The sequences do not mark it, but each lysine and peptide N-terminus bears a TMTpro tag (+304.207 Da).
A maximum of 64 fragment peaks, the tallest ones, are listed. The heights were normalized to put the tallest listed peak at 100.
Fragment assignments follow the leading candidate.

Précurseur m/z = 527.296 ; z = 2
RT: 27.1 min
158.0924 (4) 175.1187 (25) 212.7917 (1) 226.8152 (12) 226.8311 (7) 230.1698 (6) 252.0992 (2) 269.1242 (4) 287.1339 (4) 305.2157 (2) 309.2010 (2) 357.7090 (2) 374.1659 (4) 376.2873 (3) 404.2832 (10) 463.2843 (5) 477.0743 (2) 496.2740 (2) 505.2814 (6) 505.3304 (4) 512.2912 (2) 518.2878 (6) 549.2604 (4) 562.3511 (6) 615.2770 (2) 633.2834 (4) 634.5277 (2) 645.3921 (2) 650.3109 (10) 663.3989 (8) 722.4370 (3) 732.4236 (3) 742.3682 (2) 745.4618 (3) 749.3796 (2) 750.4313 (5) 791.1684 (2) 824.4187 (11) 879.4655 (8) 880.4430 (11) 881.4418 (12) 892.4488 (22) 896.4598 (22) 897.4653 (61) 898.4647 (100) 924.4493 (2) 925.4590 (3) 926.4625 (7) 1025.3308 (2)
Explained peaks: y1 +R (175.1187), y5 (549.2604), y6 +T (650.3109), b1 +V (404.2832), b2 +T (505.3304), b3 +G (562.3511), b4 +T (663.3989), b5 +S (750.4313), b6 +E (879.4655), y1-NH3 (158.0924), y2-NH3 (287.1339), y3-NH3 (374.1659), y6-NH3 (633.2834), b4-H2O (645.3921), b5-H2O (732.4236), a1 (376.2873), a5 (722.4370), prec-H2O²⁺ (518.2878), cleaved tag (305.2157)
Best candidate: VTGTSER
Posterior probability: 0.99
Modifications: only the fixed ones | Calculated mass: 1052.5787 Da | Bonds covered: 6 of 6 | Observed mass: 1052.577 Da

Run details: Digestion protease: trypsin. Data were collected on Orbitrap Fusion Lumos.